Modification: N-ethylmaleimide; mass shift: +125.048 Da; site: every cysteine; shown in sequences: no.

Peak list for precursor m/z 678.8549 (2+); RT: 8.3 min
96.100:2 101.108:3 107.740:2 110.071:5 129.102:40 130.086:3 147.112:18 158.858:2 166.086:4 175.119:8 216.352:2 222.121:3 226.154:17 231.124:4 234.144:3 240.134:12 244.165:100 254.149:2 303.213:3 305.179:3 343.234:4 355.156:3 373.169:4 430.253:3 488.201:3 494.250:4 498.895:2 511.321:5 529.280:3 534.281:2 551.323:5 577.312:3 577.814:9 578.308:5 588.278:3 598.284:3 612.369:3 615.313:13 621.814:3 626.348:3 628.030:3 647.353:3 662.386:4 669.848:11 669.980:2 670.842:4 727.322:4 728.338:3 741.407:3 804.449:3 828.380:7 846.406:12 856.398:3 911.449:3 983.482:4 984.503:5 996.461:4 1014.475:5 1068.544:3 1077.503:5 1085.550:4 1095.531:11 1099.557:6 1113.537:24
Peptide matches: {"EKDDKETPAVPK": "firm, 99%"}
Monoisotopic mass: 1355.6933 Da | Bond coverage: 9 of 11 | Neutral mass: 1355.695 Da
Peak identities: 147.11 y(1) | 244.17 y(2) | 343.23 y(3) | 511.32 y(5) | 612.37 y(6) | 741.41 y(7) | 1099.56 y(10) | 373.17 b(3) | 488.20 b(4) | 1014.48 b(9) | 1113.54 b(10) | 129.10 y(1)-H2O | 130.09 y(1)-NH3 | 226.15 y(2)-H2O | 240.13 b(2)-H2O | 355.16 b(3)-H2O | 598.28 b(5)-H2O | 727.32 b(6)-H2O | 828.38 b(7)-H2O | 996.46 b(9)-H2O | 1095.53 b(10)-H2O | 1085.55 a(10) | 669.85 parent-H2O^2 | 101.11 immonium K

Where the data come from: Material from Rattus norvegicus was analysed. Sample conditions: material: cardiac mitochondria; treatment: ex vivo ischemia-reperfusion; medium: hyperglycemic Krebs-Henseleit buffer. enzyme=trypsin. Run on Q Exactive HF.